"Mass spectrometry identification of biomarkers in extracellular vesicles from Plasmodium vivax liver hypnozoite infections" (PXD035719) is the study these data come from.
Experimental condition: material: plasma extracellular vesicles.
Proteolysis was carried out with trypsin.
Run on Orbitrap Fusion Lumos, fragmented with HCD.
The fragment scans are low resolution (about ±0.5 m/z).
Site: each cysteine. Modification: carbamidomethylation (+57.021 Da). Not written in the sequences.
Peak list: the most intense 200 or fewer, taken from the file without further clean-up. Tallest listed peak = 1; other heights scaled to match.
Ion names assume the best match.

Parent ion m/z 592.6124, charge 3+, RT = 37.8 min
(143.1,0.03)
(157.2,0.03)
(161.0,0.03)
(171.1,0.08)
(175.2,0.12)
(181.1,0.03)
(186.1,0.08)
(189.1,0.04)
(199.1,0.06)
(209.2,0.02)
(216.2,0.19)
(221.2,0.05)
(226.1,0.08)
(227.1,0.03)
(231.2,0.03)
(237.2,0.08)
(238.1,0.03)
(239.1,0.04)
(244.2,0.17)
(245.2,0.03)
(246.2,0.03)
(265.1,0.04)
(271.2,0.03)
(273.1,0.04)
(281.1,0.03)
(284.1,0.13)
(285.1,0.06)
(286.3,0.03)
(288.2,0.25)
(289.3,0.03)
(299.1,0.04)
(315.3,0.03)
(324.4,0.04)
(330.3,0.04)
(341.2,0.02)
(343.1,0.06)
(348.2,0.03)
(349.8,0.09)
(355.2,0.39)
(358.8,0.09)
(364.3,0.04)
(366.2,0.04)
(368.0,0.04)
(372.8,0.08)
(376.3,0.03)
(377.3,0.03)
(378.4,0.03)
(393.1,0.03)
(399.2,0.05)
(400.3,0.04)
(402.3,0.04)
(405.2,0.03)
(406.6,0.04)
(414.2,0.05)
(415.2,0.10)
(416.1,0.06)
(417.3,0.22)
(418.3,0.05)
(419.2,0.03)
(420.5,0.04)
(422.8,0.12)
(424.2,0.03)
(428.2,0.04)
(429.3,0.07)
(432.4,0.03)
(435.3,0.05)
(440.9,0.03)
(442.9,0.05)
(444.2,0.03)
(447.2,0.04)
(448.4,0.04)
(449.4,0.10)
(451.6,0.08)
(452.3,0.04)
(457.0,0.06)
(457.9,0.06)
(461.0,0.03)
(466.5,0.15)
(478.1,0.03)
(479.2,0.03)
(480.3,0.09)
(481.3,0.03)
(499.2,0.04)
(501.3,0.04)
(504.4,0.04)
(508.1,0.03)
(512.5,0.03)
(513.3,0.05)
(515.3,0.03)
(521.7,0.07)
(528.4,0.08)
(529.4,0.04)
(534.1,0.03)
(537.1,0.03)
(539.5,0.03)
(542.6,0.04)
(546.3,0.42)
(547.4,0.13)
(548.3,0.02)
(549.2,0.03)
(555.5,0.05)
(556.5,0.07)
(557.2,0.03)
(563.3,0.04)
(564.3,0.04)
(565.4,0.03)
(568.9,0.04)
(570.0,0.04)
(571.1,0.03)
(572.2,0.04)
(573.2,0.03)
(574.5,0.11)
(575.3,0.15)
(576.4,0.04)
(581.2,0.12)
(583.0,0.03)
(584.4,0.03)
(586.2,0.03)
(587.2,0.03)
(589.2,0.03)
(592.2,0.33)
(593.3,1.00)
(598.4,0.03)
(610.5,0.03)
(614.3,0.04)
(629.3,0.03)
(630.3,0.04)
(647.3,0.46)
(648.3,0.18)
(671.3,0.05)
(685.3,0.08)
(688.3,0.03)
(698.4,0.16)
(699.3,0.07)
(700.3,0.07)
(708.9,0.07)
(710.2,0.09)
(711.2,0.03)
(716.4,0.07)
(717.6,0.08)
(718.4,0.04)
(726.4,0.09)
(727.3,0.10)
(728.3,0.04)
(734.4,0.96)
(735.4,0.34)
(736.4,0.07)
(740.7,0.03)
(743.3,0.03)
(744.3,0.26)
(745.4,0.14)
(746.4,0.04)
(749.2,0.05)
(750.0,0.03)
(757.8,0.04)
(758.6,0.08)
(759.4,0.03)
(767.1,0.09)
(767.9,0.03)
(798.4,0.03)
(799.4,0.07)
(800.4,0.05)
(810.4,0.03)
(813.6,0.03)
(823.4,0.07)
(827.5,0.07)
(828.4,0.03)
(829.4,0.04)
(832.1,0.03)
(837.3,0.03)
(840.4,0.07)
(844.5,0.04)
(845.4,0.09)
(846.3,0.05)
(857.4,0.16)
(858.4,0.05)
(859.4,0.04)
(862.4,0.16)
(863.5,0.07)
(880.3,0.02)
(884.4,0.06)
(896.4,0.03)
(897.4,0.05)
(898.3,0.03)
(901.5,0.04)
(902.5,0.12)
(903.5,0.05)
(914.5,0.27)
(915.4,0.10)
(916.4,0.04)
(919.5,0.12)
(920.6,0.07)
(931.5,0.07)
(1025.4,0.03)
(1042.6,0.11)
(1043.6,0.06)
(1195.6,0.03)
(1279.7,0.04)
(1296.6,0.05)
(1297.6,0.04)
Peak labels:
175.2 y1 +R
288.2 y2 +I
417.3 y3 +E
546.3 y4 +E
647.3 y5 +T
734.4 y6 +S
862.4 y7 +Q
919.5 y8 +G
1195.6 y10 +M[Dioxidation]L
1296.6 y11 +T
717.6 y12++ +H
767.1 y13++ +V
244.2 b2 +NE
480.3 b4 +VH
581.2 b5 +T
744.3 b6 +M[Dioxidation]
857.4 b7 +L
914.5 b8 +G
1042.6 b9 +Q
528.4 y4-H2O
845.4 y7-NH3
422.8 y7-H2O++
226.1 b2-H2O
726.4 b6-H2O
727.3 b6-NH3
216.2 a2
418.3 y3 iso1
481.3 b4 iso1
547.4 y4 iso1
648.3 y5 iso1
728.3 b6-NH3 iso1
735.4 y6 iso1
745.4 b6 iso1
846.3 y7-NH3 iso1
858.4 b7 iso1
863.5 y7 iso1
915.4 b8 iso1
920.6 y8 iso1
1043.6 b9 iso1
1297.6 y11 iso1
Candidate: NEVHTM[Dioxidation]LGQSTEEIR
Assignment confidence: 90%
Backbone bonds with an ion: 13 of 14; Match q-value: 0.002